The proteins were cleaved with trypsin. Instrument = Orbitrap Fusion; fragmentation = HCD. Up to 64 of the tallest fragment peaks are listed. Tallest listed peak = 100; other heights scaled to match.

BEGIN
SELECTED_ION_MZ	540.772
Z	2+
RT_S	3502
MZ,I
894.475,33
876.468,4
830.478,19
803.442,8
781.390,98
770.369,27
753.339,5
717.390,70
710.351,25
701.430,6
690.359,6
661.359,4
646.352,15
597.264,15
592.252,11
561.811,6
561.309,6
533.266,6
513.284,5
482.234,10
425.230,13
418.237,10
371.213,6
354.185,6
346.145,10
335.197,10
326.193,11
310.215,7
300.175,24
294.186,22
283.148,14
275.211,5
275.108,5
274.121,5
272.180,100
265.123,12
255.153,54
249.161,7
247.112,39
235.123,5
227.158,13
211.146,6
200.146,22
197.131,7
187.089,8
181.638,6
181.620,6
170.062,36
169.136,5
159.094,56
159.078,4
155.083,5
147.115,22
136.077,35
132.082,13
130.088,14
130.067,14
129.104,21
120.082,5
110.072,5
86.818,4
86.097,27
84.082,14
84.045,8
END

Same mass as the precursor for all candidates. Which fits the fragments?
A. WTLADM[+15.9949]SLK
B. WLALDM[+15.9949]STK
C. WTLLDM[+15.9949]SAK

B (WLALDM[+15.9949]STK).

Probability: 0.99
Labelled peaks: 272.180 a2 | 781.390 y7 | 717.390 y7-CH4SO | 159.094 W immonium | 894.475 y8 | 86.097 L/I immonium | 710.351 y6 | 300.175 b2 | 147.115 y1 | 129.104 y1-H2O | 830.478 y8-CH4SO | 646.352 y6-CH4SO | 597.264 y5 | 84.082 K-NH3 immonium | 130.088 y1-NH3 | 335.197 y3 | 482.234 y4 | 418.237 y4-CH4SO | 533.266 y5-CH4SO | 371.213 b3 | 876.468 y8-H2O